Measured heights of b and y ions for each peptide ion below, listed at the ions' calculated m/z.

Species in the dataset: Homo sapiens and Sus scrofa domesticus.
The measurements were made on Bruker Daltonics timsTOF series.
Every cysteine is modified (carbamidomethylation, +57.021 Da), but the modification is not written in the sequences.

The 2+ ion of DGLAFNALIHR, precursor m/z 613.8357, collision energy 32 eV
<pre>
(286.140,10000) "b3"
(312.178,8521) "y2"
(357.177,9722) "b4"
(425.262,9443) "y3"
(504.245,3425) "b5"
(538.346,7686) "y4"
(609.383,6943) "y5"
(689.325,6294) "b7"
(723.426,7686) "y6"
(870.494,5928) "y7"
(941.532,4260) "y8"
</pre>

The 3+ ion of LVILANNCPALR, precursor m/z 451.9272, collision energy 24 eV
<pre>
(326.244,10000) "b3"
(359.240,2920) "y3"
(439.328,1305) "b4"
(456.293,3354) "y4"
(510.365,4844) "b5"
(616.324,2546) "y5"
(624.408,2361) "b6"
(730.366,3726) "y6"
(738.451,2422) "b7"
(844.409,2422) "y7"
(898.482,2050) "b8"
(915.447,3726) "y8"
</pre>

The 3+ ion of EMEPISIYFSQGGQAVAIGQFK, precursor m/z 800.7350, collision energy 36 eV
<pre>
(261.090,3843) "b2"
(294.181,4722) "y2"
(390.133,5044) "b3"
(422.240,2454) "y3"
(479.261,3936) "y4"
(481.277,3518) "y9²⁺"
(592.345,2361) "y5"
(600.270,5928) "b5"
(602.328,3057) "y12²⁺"
(645.844,2222) "y13²⁺"
(663.382,10000) "y6"
(687.302,4167) "b6"
(719.378,4353) "y14²⁺"
(762.451,1852) "y7"
(800.386,3704) "b7"
(800.910,3240) "y15²⁺"
(833.488,2639) "y8"
(961.547,2871) "y9"
(963.449,2593) "b8"
(1006.036,1805) "y19²⁺"
(1018.568,1296) "y10"
(1075.589,1805) "y11"
</pre>

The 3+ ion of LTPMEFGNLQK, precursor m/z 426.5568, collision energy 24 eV
<pre>
(275.171,7998) "y2"
(353.698,8442) "y6²⁺"
(388.255,5669) "y3"
(443.232,2111) "b4"
(502.298,8442) "y4"
(532.266,10000) "y9²⁺"
(559.320,9888) "y5"
(572.275,6333) "b5"
(706.388,5669) "y6"
(835.431,5444) "y7"
(890.408,4333) "b8"
</pre>

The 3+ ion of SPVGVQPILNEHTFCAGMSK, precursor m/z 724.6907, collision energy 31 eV
<pre>
(440.250,5547) "b5"
(568.309,4060) "b6"
(641.271,9111) "y11²⁺"
(802.882,7329) "y14²⁺"
(866.911,5347) "y15²⁺"
(901.391,4258) "y8"
(916.445,10000) "y16²⁺"
(944.956,3564) "y17²⁺"
(969.964,4258) "b18²⁺"
</pre>

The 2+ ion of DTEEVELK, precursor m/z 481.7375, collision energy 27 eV
<pre>
(260.197,9712) "y2"
(389.239,7144) "y3"
(475.167,7715) "b4"
(488.308,7998) "y4"
(574.235,6431) "b5"
(617.350,5000) "y5"
(746.393,10000) "y6"
</pre>

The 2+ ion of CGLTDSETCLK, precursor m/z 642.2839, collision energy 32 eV
<pre>
(331.143,873) "b3"
(420.228,3730) "y3"
(432.191,714) "b4"
(521.275,2301) "y4"
(547.218,4841) "b5"
(650.318,4207) "y5"
(737.350,8335) "y6"
(763.293,4365) "b7"
(852.377,10000) "y7"
(953.424,7222) "y8"
(1024.371,4841) "b9"
(1066.509,3730) "y9"
(1123.530,2301) "y10"
(1137.455,3174) "b10"
</pre>

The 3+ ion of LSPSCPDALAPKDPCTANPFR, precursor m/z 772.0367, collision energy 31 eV
<pre>
(385.208,4871) "b4"
(419.240,2734) "y3"
(651.817,10000) "y11²⁺"
(687.335,8032) "y12²⁺"
(705.368,8120) "y6"
(743.877,8203) "y13²⁺"
(885.436,7949) "y16²⁺"
(962.451,4529) "y8"
(1008.967,4700) "y18²⁺"
(1057.493,7520) "y19²⁺"
(1101.009,4700) "y20²⁺"
(1302.626,4956) "y11"
(1352.651,4016) "b13"
</pre>

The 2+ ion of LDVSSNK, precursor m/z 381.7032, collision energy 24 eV
<pre>
(229.118,3025) "b2"
(261.156,9385) "y2"
(328.187,3704) "b3"
(348.188,2900) "y3"
(415.219,4011) "b4"
(435.220,10000) "y4"
(534.288,5557) "y5"
(616.294,7715) "b6"
(649.315,5122) "y6"
</pre>

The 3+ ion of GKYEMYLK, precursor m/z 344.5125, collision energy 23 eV
<pre>
(260.197,5029) "y2"
(349.187,4172) "b3"
(423.260,10000) "y3"
(478.230,8916) "b4"
(554.301,2856) "y4"
(609.270,6113) "b5"
(683.343,2915) "y5"
</pre>

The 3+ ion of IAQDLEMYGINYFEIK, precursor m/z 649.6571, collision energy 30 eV
<pre>
(313.187,6719) "b3"
(389.239,4924) "y3"
(428.214,3508) "b4"
(536.308,2910) "y4"
(541.298,7241) "b5"
(573.795,6343) "y9²⁺"
(670.341,4180) "b6"
(699.371,3135) "y5"
(801.381,3208) "b7"
(813.414,3582) "y6"
(926.498,3879) "y7"
(983.520,10000) "y8"
(1021.466,4104) "b9"
(1146.583,671) "y9"
</pre>